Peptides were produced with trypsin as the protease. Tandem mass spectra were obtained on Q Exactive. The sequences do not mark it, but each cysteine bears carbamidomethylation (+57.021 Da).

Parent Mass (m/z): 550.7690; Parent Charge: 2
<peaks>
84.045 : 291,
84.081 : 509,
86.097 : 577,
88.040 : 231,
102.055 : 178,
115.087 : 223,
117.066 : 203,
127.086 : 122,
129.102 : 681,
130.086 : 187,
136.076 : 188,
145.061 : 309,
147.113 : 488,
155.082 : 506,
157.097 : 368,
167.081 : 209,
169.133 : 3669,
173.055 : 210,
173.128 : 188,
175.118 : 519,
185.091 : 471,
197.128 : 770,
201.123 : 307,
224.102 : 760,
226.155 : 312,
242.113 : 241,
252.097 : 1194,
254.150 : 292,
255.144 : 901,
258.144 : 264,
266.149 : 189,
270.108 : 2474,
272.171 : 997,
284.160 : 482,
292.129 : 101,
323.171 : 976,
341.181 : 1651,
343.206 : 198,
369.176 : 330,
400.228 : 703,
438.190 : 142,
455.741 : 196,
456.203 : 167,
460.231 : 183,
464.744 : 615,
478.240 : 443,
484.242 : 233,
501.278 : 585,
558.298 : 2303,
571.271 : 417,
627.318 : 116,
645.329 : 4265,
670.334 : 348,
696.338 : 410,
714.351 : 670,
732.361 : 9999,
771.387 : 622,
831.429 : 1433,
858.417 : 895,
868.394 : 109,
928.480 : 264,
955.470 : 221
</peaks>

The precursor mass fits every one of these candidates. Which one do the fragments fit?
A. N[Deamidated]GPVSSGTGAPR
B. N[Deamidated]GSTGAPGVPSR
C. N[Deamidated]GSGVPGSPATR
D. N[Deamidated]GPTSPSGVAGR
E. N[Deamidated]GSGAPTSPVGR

A, that is, N[Deamidated]GPVSSGTGAPR.

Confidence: very strong, 98%
Peak identities:
y1	175.118
y2	272.171
y3	343.206
y4	400.228
y5	501.278
y6	558.298
y7	645.329
y7++	323.171
y8	732.361
y9	831.429
y10	928.480
y10++	464.744
b2	173.055
b3	270.108
b4	369.176
b5	456.203
y2-NH3	255.144
y7-H2O	627.318
y8-H2O	714.351
y10-H2O++	455.741
b3-H2O	252.097
a1	88.040
a2	145.061
a3	242.113
a4	341.181
int. GP-CO	127.086
int. GP	155.082
int. PV-CO	169.133
int. PV	197.128
int. GPV	254.150
int. PVS-H2O	266.149
int. PVS	284.160